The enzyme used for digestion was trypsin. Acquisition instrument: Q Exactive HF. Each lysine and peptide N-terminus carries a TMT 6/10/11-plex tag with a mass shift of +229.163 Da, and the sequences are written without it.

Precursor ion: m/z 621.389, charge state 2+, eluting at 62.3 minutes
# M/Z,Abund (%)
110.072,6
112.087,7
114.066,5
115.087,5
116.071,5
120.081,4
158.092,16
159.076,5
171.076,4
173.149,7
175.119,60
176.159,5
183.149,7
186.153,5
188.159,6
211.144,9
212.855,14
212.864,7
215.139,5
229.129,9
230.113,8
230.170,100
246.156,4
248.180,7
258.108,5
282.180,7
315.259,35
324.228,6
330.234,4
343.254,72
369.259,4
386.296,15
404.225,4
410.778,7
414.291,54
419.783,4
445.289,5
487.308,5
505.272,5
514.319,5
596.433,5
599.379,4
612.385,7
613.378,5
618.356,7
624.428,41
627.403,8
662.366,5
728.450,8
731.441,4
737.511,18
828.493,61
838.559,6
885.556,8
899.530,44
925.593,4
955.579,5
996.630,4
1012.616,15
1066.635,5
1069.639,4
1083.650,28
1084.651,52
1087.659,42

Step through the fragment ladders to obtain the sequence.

For precursor m/z 621.389 and charge 2+: neutral mass 1240.763 Da.

y ladder, starting at 19.018 for water plus a proton, read from the C-terminus:
y1 175.119: +156.101 = R
y2 246.156: +71.037 = A
y4 404.225: +158.069 = possibly A + S, or G + T
y5 505.272: +101.047 = T
y6 618.356: +113.084 = L/I
y7 731.441: +113.085 = L/I
y8 828.493: +97.052 = P
y9 899.530: +71.037 = A
Spacing between the final y ion and MH+: 342.24 = L/I with the terminal +229.16

b ions in order from the N-terminus, measured from a proton (1.007):
b1 343.254: +342.247 = L/I with the terminal +229.16
b2 414.291: +71.037 = A
b4 624.428: +210.137 = possibly L/I + P
b5 737.511: +113.083 = L/I
b6 838.559: +101.048 = T
b7 925.593: +87.034 = S
b8 996.630: +71.037 = A
Gap between the last b ion and the whole peptide (MH+, less water): 227.13 = possibly A + R, or L/I + N, or Q + V

Match: LAPILTSAAR, calculated mass 1240.771 Da. Caveat: nothing in these steps tells L from I.

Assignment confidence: firm
Peak labels: 112.09 [R-17 immonium] | 158.09 [y1-17] | 159.08 [SA internal] | 175.12 [y1] | 183.15 [PI-28 internal] | 211.14 [PI internal] | 215.14 [LT internal] | 229.13 [y2-17] | 230.11 [SAA internal] | 230.17 [whole tag] | 246.16 [y2] | 282.18 [API internal] | 315.26 [a1] | 324.23 [PIL internal] | 343.25 [b1] | 386.30 [a2] | 404.23 [y4] | 414.29 [b2] | 505.27 [y5] | 596.43 [a4] | 612.39 [parent-18(2+)] | 618.36 [y6] | 624.43 [b4] | 731.44 [y7] | 737.51 [b5] | 828.49 [y8] | 838.56 [b6] | 899.53 [y9] | 925.59 [b7] | 996.63 [b8]